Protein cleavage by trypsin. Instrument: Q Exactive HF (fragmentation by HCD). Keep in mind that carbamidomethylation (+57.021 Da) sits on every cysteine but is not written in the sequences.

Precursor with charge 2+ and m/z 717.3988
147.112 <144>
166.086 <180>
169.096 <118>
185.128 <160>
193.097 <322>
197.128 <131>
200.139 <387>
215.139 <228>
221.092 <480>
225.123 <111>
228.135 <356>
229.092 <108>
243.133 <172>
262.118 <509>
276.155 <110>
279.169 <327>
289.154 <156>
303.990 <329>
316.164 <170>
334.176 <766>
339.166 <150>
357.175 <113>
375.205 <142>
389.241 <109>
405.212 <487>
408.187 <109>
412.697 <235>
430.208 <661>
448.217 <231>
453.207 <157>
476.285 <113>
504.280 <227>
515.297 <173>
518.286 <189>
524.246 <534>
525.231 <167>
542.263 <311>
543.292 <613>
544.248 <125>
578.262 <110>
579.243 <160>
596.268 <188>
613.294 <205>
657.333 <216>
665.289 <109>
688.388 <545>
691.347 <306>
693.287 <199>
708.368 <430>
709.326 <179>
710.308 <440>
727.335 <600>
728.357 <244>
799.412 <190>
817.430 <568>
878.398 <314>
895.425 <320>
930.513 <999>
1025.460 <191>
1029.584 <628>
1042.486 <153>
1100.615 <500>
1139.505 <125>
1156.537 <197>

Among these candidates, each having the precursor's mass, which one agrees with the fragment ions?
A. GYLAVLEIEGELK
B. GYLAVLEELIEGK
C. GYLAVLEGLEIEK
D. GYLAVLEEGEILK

(C)

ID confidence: confident, 99%
Identified fragments: 147.112 y1; 193.097 a2; 221.092 b2; 276.155 y2; 316.164 b3-H2O; 334.176 b3; 389.241 y3; 405.212 b4; 476.285 a5; 504.280 b5; 515.297 y9^2+; 518.286 y4; 688.388 y6; 799.412 y7-H2O; 817.430 y7; 930.513 y8; 1029.584 y9; 1100.615 y10